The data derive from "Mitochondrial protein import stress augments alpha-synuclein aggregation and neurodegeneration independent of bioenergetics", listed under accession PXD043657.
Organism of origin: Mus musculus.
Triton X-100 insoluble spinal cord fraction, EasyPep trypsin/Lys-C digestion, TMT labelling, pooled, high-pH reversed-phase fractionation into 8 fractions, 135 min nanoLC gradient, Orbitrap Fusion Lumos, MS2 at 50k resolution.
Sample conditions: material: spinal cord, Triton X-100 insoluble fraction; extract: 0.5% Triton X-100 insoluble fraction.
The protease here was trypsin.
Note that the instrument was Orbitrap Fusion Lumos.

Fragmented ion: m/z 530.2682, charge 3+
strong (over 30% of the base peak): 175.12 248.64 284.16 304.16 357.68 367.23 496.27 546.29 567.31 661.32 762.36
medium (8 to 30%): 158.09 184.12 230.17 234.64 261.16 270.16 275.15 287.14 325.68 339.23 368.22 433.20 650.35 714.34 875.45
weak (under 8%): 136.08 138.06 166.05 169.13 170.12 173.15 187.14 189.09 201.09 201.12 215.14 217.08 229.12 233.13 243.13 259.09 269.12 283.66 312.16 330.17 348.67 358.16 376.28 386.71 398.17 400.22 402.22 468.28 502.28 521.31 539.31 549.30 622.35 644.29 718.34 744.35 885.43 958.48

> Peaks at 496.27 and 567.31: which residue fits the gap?
The step is 71.04; alanine (A) has residue mass 71.04 and matches it.

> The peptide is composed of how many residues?
Residue count: 11.

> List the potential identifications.
(tmt)-HEAM(ox)ITDLEER
Certainty: confident

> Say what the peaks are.
- 158.09: y1-NH3
- 175.12: y1
- 184.12: b1(2+)
- 187.14: internal IT-CO
- 189.09: internal TD-CO
- 201.09: internal EA
- 201.12: internal DL-CO
- 215.14: internal IT
- 217.08: internal TD
- 229.12: internal DL
- 230.17: cleaved tag
- 243.13: internal LE
- 248.64: b2(2+)
- 259.09: internal EE
- 275.15: b3-H2O(2+)
- 284.16: b3(2+)
- 287.14: y2-NH3
- 304.16: y2
- 312.16: internal ITD-H2O
- 330.17: internal ITD
- 339.23: a1
- 348.67: b4-H2O(2+)
- 357.68: b4(2+)
- 358.16: internal DLE
- 367.23: b1
- 433.20: y3
- 468.28: a2
- 496.27: b2
- 539.31: a3
- 546.29: y4
- 549.30: b3-H2O
- 567.31: b3
- 644.29: y5-NH3
- 650.35: b4-CH4SO
- 661.32: y5
- 714.34: b4
- 744.35: y6-H2O
- 762.36: y6
- 875.45: y7
- 958.48: y8-CH4SO